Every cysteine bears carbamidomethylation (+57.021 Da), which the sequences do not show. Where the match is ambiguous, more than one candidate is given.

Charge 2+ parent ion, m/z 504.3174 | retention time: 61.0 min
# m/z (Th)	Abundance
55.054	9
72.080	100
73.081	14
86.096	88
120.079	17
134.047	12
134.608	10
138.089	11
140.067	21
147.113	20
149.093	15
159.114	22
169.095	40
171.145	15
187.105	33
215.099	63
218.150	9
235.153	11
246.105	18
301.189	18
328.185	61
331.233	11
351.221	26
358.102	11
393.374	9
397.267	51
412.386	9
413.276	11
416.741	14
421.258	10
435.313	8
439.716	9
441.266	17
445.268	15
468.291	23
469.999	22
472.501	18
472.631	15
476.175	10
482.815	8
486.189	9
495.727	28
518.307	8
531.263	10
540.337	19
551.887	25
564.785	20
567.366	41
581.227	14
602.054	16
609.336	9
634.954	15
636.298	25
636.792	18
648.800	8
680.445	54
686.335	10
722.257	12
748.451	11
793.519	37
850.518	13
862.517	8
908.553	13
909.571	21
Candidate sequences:
1. VDLIVHIAK	very strong
Mods: none | Share of listed intensity explained: 48% | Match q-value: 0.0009 | From protein: Glyceraldehyde-3-phosphate dehydrogenase (L484_006912, W9SF99) | Precursor neutral mass: 1006.620 Da | Specificity: one end was not made by the enzyme
Explained peaks: 72.080: imm. V, 86.096: imm. L/I, 147.113: y1, 187.105: a2, 215.099: b2, 218.150: y2, 328.185: b3, 331.233: y3, 397.267: y7^2, 413.276: a4, 441.266: b4, 468.291: y4, 540.337: b5, 567.366: y5, 680.445: y6, 793.519: y7, 908.553: y8

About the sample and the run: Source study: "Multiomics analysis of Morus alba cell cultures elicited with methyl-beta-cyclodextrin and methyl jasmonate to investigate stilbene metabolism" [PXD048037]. The sample was obtained from Morus alba. Conditions of this sample: material: suspension culture cells; extract: total protein, phenol extraction, tryptic digest. The digesting enzyme was trypsin. Note that the data were acquired on 6550 iFunnel Q-TOF LC/MS with CID fragmentation.